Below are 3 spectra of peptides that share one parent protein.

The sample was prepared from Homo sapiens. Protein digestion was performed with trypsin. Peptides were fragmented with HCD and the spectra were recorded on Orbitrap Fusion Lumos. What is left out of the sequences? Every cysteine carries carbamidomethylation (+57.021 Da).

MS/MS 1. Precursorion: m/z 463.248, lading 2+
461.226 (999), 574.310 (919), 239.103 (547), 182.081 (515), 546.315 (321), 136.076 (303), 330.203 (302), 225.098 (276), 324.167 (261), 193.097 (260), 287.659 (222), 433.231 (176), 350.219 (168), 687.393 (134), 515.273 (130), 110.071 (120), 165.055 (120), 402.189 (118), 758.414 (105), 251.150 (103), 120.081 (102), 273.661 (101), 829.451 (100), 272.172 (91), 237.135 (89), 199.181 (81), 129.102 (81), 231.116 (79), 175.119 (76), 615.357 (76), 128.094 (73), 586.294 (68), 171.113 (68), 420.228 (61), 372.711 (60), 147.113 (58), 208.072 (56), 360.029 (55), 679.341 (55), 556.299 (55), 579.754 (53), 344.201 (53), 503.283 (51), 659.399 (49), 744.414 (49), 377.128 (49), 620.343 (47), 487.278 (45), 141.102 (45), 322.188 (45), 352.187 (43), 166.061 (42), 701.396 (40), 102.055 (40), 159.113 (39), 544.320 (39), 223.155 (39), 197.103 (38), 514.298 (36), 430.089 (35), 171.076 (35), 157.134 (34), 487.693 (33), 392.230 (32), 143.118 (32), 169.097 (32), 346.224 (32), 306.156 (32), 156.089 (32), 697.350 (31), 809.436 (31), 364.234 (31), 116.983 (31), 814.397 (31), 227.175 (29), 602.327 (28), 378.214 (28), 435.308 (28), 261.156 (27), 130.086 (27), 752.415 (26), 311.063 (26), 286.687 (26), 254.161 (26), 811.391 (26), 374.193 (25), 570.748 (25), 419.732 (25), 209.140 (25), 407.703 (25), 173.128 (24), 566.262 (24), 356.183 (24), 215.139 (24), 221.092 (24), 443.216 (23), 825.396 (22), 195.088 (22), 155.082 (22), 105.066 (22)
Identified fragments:
m/z 182.08: y1
m/z 239.10: y2
m/z 352.19: y3
m/z 602.33: y5
m/z 701.40: y6
m/z 419.73: y7^2
m/z 225.10: b2
m/z 324.17: b3
m/z 461.23: b4
m/z 231.12: b4^2
m/z 574.31: b5
m/z 287.66: b5^2
m/z 687.39: b6
m/z 344.20: b6^2
m/z 744.41: b7
m/z 372.71: b7^2
m/z 221.09: y2-18
m/z 306.16: b3-18
m/z 443.22: b4-18
m/z 556.30: b5-18
m/z 197.10: a2
m/z 433.23: a4
m/z 546.32: a5
m/z 659.40: a6
m/z 143.12: internal-IG-28
m/z 171.11: internal-IG
m/z 199.18: internal-LI-28
m/z 209.14: internal-HV-28
m/z 223.16: internal-HL-28
m/z 227.18: internal-LI
m/z 237.14: internal-HV
m/z 251.15: internal-HL
m/z 350.22: internal-VHL
m/z 364.23: internal-HLI
m/z 374.19: internal-HVH
m/z 487.28: internal-HVHL
m/z 110.07: immonium H
m/z 136.08: immonium Y
Top candidate: SHVHLIGY
Confidence: 0.99

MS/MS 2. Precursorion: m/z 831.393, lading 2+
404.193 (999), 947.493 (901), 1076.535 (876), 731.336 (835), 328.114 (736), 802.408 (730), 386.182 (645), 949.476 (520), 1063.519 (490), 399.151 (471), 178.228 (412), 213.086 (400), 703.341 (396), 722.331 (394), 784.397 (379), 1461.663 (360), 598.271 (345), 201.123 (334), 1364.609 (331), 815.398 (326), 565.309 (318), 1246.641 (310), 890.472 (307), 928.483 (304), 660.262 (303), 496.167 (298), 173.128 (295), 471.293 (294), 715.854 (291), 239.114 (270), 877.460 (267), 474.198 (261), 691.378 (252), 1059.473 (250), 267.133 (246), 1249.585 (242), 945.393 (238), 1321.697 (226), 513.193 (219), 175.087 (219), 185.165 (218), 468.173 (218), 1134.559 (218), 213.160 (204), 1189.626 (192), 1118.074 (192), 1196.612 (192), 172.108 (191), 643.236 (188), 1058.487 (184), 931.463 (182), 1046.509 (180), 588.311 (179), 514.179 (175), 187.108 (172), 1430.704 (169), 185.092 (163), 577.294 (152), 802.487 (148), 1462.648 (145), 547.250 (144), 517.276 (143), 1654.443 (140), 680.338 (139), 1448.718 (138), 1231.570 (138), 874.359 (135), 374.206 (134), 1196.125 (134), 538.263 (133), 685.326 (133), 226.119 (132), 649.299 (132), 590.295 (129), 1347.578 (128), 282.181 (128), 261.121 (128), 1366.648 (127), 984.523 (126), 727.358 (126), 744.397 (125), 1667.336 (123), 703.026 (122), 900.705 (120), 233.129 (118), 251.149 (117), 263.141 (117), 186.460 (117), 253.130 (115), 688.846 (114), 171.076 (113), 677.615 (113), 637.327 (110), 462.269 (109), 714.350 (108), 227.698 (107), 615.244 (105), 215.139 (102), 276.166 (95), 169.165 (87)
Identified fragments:
m/z 267.13: y2
m/z 404.19: y3
m/z 517.28: y4
m/z 588.31: y5
m/z 703.34: y6
m/z 802.41: y7
m/z 949.48: y8
m/z 1063.52: y9
m/z 1134.56: y10
m/z 1249.59: y11
m/z 1364.61: y12
m/z 1461.66: y13
m/z 731.34: y13^2
m/z 201.12: b2
m/z 386.18: y3-18
m/z 685.33: y6-18
m/z 784.40: y7-18
m/z 931.46: y8-18
m/z 1231.57: y11-18
m/z 1347.58: y12-17
m/z 722.33: y13-18^2
m/z 173.13: a2
m/z 328.11: internal-PDD
m/z 399.15: internal-PDDA
m/z 513.19: internal-PDDAN
m/z 660.26: internal-PDDANF
Top candidate: LSPDDANFVDAIHTF
Confidence: 0.99

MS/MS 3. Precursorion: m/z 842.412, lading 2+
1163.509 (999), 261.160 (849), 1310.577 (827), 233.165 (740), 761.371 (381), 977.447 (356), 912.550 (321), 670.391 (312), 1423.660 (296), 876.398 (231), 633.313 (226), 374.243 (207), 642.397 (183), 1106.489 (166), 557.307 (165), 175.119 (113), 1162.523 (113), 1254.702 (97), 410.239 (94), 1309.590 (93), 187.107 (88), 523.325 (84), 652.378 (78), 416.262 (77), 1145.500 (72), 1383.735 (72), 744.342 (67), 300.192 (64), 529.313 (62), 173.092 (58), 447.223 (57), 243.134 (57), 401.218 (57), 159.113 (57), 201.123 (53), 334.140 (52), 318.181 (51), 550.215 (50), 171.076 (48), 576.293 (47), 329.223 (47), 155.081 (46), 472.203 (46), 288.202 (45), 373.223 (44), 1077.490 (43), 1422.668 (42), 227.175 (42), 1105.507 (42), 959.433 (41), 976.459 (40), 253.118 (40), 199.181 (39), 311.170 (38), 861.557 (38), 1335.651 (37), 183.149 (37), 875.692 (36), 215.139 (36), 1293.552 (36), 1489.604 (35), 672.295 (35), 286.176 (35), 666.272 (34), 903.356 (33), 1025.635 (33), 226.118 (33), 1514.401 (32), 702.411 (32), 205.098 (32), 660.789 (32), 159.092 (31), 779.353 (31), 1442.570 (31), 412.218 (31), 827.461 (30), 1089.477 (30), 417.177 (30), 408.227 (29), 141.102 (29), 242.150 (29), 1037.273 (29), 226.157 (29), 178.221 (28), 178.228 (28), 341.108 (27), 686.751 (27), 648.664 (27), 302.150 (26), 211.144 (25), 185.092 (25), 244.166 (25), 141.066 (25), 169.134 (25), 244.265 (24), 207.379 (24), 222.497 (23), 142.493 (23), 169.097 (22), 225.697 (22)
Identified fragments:
m/z 175.12: y1
m/z 288.20: y2
m/z 416.26: y3
m/z 576.29: y4
m/z 633.31: y5
m/z 761.37: y6
m/z 876.40: y7
m/z 977.45: y8
m/z 1106.49: y9
m/z 1163.51: y10
m/z 1310.58: y11
m/z 1423.66: y12
m/z 261.16: b2
m/z 374.24: b3
m/z 744.34: y6-17
m/z 959.43: y8-18
m/z 1145.50: y10-18
m/z 1293.55: y11-17
m/z 233.17: a2
m/z 199.18: internal-LL-28
m/z 205.10: internal-FG
m/z 227.18: internal-LL
m/z 242.15: internal-QI
m/z 318.18: internal-LFG
m/z 334.14: internal-FGE
m/z 447.22: internal-LFGE
Top candidate: FLLFGETN[+0.9840]QGCQIR
Confidence: 0.99

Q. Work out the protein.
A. Hepatic triacylglycerol lipase (LIPC, P11150).

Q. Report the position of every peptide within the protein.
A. FLLFGETNQGCQIR (52-65), SHVHLIGY (160-167), LSPDDANFVDAIHTF (209-223).

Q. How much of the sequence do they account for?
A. In residues: 37 of 499, or 7%.